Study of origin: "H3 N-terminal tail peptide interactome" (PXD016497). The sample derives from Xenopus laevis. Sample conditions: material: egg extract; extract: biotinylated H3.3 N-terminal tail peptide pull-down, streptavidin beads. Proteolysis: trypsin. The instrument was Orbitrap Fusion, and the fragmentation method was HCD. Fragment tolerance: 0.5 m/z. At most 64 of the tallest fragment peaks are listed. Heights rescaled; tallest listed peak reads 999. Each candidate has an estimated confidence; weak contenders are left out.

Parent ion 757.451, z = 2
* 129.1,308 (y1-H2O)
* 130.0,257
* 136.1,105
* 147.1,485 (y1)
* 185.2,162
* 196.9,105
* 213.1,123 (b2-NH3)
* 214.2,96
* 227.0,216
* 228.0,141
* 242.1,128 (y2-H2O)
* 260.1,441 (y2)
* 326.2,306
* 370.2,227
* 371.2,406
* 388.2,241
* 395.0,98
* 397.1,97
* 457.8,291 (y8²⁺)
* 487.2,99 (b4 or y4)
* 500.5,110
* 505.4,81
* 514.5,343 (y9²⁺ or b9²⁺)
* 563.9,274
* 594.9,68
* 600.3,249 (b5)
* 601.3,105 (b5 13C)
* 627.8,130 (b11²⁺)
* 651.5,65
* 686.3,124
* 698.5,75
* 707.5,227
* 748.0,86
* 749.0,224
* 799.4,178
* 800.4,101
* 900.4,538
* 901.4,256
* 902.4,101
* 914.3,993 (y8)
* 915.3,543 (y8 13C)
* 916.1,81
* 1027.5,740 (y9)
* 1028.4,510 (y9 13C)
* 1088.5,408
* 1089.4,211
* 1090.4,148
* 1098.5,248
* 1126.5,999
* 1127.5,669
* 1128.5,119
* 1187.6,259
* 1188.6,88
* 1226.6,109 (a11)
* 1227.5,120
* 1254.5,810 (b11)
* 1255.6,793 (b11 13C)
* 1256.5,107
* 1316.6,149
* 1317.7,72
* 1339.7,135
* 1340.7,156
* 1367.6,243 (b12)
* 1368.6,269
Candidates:
  TQKELLEKGNIIK - 0.90
Share of listed intensity explained: 45% | Backbone bonds with an ion: 4 of 12